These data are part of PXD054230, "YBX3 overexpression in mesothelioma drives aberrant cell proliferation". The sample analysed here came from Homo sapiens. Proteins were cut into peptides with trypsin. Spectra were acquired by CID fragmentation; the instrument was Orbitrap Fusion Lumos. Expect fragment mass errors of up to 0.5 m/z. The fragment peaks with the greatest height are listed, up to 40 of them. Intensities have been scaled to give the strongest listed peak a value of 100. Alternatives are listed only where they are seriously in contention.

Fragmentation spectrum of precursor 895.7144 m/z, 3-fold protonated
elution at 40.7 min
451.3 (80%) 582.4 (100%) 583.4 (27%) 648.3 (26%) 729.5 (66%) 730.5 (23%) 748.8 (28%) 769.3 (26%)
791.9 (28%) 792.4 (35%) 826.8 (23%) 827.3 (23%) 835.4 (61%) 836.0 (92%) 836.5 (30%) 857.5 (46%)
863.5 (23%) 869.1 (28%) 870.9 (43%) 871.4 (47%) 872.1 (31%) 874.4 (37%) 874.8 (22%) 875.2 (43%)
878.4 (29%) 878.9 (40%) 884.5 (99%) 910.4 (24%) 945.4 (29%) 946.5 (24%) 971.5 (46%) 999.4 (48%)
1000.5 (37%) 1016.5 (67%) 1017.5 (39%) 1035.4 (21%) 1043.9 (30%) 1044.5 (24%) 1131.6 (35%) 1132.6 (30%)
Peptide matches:
  QHMDSSTSAASSSNYC(cam)NQM(ox)MK(tmtpro) | moderate
  QHMDSSTSAASSSNYC(cam)NQMM(ox)K(tmtpro) | very low
The doubt is over which residue is modified.
Protein match: Ribonuclease pancreatic (RNASE1, P61823)
Residues: 37-57
Species: Bos taurus
Measured neutral mass: 2684.121 Da
Labelled peaks, taking the likeliest candidate: y1 at 451.3, y2 at 582.4, y3 at 729.5, y4 at 857.5, y5 at 971.5, y6 at 1131.6, y7^2 at 648.3, y10^2 at 791.9, y11^2 at 835.4, y12^2 at 870.9, y16^2 at 1043.9, b8 at 874.4, b9 at 945.4, b10 at 1016.5, y2 isotope at 583.4, y3 isotope at 730.5, b10 isotope at 1017.5, y6 isotope at 1132.6